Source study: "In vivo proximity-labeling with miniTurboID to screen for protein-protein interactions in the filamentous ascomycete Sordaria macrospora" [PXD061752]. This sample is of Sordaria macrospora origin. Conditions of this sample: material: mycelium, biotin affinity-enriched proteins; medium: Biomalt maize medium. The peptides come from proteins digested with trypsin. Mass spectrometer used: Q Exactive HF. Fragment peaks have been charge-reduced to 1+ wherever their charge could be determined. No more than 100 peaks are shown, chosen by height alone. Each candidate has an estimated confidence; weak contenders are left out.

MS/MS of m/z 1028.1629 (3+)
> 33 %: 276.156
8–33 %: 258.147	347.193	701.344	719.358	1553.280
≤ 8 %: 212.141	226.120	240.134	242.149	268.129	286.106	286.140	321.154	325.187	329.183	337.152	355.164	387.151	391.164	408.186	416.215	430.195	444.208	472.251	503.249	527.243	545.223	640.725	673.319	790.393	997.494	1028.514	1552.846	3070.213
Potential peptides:
* KEGDDKPQVFENIVSESTSTTAPTSSAT(+27.99)K	0.35
Precursor neutral mass: 3081.467 Da
Fragment ions:
276.156 y2
347.193 y3
719.358 y7
790.393 y8
258.147 b2
430.195 b4
545.223 b5
673.319 b6
997.494 b9
329.183 y3-H2O
416.215 y4-H2O
503.249 y5-H2O
701.344 y7-H2O
240.134 b2-H2O
226.120 internal PQ
268.129 internal PTS-H2O
286.140 internal PTS
325.187 internal PQV
391.164 internal FEN
444.208 internal PTSSA